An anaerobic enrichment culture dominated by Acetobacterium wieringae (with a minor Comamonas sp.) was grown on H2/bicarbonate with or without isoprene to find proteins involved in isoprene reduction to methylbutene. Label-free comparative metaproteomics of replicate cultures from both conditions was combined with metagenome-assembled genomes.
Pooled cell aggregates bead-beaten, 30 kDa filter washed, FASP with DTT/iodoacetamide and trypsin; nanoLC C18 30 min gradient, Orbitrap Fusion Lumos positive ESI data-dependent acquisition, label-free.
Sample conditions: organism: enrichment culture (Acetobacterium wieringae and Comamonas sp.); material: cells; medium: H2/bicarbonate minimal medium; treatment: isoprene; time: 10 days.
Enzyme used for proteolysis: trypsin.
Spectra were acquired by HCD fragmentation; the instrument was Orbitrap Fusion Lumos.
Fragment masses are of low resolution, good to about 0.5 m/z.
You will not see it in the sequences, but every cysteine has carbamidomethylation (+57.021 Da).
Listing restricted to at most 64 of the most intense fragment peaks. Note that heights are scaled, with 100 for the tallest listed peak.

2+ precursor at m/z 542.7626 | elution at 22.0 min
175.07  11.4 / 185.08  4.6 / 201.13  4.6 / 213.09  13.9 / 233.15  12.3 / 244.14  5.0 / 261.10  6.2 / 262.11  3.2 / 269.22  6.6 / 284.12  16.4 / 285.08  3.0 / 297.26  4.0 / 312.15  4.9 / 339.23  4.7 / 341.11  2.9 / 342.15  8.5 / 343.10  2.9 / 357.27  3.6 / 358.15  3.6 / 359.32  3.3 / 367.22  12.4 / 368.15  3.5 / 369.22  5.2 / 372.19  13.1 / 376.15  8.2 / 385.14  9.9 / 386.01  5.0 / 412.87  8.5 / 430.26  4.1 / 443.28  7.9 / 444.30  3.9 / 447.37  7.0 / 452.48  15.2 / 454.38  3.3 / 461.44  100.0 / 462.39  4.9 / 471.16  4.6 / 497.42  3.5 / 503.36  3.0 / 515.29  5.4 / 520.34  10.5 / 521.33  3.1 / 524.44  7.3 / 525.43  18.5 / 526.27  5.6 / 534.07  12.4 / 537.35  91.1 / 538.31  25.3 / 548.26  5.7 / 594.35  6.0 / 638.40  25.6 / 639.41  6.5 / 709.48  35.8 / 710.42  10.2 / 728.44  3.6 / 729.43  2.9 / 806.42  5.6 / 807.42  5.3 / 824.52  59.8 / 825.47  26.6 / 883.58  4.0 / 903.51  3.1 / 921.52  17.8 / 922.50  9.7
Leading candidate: YPDATPAGHR (prob. 99%)
Calculated mass: 1083.5098 Da
Mass error: +0.8 ppm
Share of listed intensity explained: 71%
Annotated peaks: y1 at 175.07 | y2 at 312.15 | y3 at 369.22 | y5 at 537.35 | y5²⁺ at 269.22 | y6 at 638.40 | y7 at 709.48 | y8 at 824.52 | y8²⁺ at 412.87 | y9 at 921.52 | y9²⁺ at 461.44 | b2 at 261.10 | b3 at 376.15 | b4 at 447.37 | b5 at 548.26 | y8-H2O at 806.42 | y9-H2O at 903.51 | y9-H2O²⁺ at 452.48 | b3-H2O at 358.15 | a2 at 233.15 | y5-NH3 or a5 at 520.34 | parent-H2O²⁺ at 534.07 | y5 isotope at 538.31 | y6 isotope at 639.41 | y7 isotope at 710.42 | y8 isotope at 825.47 | y9 isotope at 922.50